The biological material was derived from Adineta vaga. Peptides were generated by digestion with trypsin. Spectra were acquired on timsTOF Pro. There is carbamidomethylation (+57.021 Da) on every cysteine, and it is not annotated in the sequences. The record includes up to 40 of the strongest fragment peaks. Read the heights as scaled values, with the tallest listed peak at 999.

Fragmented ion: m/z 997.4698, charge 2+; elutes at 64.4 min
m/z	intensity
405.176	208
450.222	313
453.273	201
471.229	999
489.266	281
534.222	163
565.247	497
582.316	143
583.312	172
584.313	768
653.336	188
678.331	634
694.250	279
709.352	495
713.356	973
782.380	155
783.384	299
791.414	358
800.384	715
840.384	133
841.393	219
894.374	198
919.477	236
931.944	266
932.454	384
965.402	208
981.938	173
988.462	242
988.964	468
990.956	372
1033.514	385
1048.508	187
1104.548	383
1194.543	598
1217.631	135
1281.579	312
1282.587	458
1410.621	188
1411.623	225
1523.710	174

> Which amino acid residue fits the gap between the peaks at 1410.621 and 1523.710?
They sit 113.089 apart, and that matches leucine or isoleucine (L/I) (residue mass 113.084).

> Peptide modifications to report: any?
No, nothing to report.

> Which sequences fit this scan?
1. MPIEIESPEQMGYENVK - confident

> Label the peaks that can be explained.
[(489.27, "y4+"), (709.35, "y6+"), (840.38, "y7+"), (1194.54, "y10+"), (1281.58, "y11+"), (1410.62, "y12+"), (1523.71, "y13+"), (931.94, "y16++"), (471.23, "b4+"), (584.31, "b5+"), (713.36, "b6+"), (800.38, "b7+"), (782.38, "b7-H2O+"), (988.46, "prec-H2O++"), (988.96, "prec-NH3++"), (453.27, "PIEI internal"), (582.32, "PIEIE internal"), (1282.59, "y11+ 13C"), (1411.62, "y12+ 13C")]

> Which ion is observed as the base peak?
m/z 471.229 is assigned as b4+, that is, the first 4 residues (MPIE), charge 1+.

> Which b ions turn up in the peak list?
b4, b5, b6 and b7.